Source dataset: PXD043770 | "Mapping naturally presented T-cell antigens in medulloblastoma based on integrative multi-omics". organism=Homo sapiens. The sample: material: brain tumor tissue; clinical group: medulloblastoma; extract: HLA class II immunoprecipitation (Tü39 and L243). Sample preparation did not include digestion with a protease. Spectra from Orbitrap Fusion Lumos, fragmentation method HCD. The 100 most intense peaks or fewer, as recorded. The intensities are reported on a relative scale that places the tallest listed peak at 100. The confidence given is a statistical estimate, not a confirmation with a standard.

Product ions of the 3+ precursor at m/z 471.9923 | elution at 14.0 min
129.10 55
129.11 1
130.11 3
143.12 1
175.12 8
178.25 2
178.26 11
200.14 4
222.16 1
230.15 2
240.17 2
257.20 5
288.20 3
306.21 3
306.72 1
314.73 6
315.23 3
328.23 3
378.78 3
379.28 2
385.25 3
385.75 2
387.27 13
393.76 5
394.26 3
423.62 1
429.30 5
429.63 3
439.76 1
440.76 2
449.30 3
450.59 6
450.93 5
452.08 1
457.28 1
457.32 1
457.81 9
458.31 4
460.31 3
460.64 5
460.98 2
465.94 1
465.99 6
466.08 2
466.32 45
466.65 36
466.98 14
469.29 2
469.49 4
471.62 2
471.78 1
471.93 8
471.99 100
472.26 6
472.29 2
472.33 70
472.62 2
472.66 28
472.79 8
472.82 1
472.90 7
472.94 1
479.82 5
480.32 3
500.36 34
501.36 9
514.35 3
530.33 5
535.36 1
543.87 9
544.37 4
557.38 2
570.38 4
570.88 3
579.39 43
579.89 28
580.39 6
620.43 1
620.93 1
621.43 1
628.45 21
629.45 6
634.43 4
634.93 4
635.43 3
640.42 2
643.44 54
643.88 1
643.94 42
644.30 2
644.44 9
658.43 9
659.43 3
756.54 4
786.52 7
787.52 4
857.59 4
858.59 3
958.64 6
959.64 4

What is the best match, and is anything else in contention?
KKAKTTKKIVLR
Reliability: very high
Next best: none

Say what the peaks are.
- 129.10: b2(2+)
- 175.12: y1
- 200.14: internal KA
- 230.15: internal KT
- 240.17: b2-NH3
- 257.20: b2
- 288.20: y2
- 306.21: y5-NH3(2+)
- 306.72: y5-NH3(2+) M+1
- 314.73: y5(2+)
- 315.23: y5(2+) M+1
- 328.23: b3
- 378.78: y6(2+)
- 379.28: y6(2+) M+1
- 385.25: b7-NH3(2+)
- 385.75: b7-NH3(2+) M+1
- 387.27: y3
- 393.76: b7(2+)
- 394.26: b7(2+) M+1
- 429.30: y7(2+)
- 449.30: b8-NH3(2+)
- 457.81: b8(2+)
- 458.31: b8(2+) M+1
- 465.99: p-H2O(3+)
- 466.32: p-NH3(3+)
- 466.65: p-NH3(3+) M+1
- 466.98: p-NH3(3+) M+2
- 471.99: p(3+)
- 472.33: p(3+) M+1
- 472.66: p(3+) M+2
- 479.82: y8(2+)
- 480.32: y8(2+) M+1
- 500.36: y4
- 501.36: y4 M+1
- 514.35: b9(2+)
- 535.36: y9-NH3(2+)
- 543.87: y9(2+)
- 544.37: y9(2+) M+1
- 557.38: b5
- 570.38: y10-H2O(2+)
- 570.88: y10-H2O(2+) M+1
- 579.39: y10(2+)
- 579.89: y10(2+) M+1
- 580.39: y10(2+) M+2
- 620.43: b11(2+)
- 620.93: b11(2+) M+1
- 621.43: b11(2+) M+2
- 628.45: y5
- 629.45: y5 M+1
- 634.43: y11-H2O(2+)
- 634.93: y11-NH3(2+)
- 635.43: y11-NH3(2+) M+1
- 640.42: b6-H2O
- 643.44: y11(2+)
- 643.94: y11(2+) M+1
- 644.44: y11(2+) M+2
- 658.43: b6
- 659.43: b6 M+1
- 756.54: y6
- 786.52: b7
- 787.52: b7 M+1
- 857.59: y7
- 858.59: y7 M+1
- 958.64: y8
- 959.64: y8 M+1

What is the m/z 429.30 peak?
At m/z 429.30: y7(2+), corresponding to the last 7 residues (TKKIVLR), charge 2+.